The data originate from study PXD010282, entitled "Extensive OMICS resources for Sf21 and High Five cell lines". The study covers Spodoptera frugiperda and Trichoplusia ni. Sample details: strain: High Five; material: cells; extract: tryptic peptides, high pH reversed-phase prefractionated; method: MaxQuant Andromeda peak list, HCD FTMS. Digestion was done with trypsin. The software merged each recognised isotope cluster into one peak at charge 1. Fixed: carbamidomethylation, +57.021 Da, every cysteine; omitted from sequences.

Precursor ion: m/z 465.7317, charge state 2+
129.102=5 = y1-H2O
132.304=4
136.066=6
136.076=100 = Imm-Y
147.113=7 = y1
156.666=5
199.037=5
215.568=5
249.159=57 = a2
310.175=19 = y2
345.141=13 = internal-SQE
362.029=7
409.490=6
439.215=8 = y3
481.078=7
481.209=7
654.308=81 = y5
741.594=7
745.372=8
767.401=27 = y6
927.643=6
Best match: YLSQEYK
Chance of being right: 0.98
PTMs: none | Formula: C43H63N9O14 | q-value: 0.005 | Source protein: LOW QUALITY PROTEIN: kinesin-like protein Klp61F (LOC113501832, A0A7E5WE16) | Residues: 995-1001 | Protein's organism: Trichoplusia ni | Order taken from the database: S3-Q4